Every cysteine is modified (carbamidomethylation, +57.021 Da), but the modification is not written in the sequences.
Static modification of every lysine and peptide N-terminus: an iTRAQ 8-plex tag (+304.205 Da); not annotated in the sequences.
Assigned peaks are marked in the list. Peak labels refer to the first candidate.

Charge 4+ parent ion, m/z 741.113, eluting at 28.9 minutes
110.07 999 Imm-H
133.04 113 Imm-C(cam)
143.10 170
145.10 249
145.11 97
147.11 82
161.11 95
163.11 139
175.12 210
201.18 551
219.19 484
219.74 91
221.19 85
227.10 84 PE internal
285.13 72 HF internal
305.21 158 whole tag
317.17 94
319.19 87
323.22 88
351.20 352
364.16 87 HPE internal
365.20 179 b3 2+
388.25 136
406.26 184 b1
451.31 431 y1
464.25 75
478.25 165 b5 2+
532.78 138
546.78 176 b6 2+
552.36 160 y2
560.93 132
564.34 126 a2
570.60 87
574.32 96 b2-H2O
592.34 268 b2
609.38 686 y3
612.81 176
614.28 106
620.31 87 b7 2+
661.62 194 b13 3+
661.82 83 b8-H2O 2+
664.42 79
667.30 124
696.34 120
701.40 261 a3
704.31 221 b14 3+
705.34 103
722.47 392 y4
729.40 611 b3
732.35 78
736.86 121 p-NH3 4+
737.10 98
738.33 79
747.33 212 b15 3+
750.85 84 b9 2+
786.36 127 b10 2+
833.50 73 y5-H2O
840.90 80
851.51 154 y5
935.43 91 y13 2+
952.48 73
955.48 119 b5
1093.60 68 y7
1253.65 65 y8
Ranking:
  TWHPEHFTCAHCNQELGTK - secure
Elemental formula: C115[13C]14H193N37[15N]2O37S2
Theoretical neutral mass: 2960.4271 Da
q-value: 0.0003
Species: Penaeus vannamei
Neutral mass: 2960.423 Da

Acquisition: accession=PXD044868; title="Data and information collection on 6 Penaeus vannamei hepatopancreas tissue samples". The sample material stems from Penaeus vannamei. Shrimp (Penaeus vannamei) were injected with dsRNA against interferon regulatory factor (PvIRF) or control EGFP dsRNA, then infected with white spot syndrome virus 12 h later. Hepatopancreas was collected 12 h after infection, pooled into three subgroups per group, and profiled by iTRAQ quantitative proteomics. Enzyme: trypsin. Run on Q Exactive HF.